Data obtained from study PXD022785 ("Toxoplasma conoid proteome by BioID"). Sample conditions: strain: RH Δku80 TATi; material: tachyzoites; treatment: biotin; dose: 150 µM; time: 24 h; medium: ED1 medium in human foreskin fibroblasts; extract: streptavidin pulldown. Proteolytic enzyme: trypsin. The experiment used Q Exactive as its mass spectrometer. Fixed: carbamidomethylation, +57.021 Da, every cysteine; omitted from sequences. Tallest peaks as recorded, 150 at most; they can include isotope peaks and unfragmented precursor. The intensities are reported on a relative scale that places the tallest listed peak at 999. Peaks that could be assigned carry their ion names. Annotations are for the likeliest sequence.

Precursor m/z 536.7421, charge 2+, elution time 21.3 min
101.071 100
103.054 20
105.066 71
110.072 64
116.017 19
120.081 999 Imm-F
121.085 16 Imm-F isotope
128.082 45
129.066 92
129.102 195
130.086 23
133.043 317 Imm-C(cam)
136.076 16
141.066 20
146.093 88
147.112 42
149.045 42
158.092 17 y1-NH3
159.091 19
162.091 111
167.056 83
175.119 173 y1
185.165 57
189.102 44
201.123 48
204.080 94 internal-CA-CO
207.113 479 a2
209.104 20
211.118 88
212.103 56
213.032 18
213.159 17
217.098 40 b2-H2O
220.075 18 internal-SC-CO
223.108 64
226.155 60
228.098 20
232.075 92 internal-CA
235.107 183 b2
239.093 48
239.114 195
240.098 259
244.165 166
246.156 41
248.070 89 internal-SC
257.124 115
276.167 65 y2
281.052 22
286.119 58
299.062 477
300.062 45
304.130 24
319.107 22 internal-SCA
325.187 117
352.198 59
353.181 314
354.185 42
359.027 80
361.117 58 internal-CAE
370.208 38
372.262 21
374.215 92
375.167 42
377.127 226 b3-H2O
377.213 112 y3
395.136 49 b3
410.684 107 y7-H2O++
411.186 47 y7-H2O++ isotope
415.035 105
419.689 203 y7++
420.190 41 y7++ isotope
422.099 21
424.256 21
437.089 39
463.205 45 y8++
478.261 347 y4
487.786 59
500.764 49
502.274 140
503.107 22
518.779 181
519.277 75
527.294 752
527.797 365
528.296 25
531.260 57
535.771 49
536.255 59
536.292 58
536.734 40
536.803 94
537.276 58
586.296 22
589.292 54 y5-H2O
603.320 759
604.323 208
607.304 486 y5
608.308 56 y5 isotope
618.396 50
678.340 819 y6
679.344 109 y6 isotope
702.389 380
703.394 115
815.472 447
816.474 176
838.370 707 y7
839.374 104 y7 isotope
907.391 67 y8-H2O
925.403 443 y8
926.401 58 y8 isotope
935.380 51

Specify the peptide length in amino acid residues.
9 residues in total.

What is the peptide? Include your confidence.
FSCAETTTR
Match confidence: 99%

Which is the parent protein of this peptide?
Alveolin domain containing intermediate filament IMC15 (BN1205_055570, A0A125YIK9), residues 130 to 138.

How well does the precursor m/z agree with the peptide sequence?
Calculated m/z: 536.7400; error: +3.9 ppm.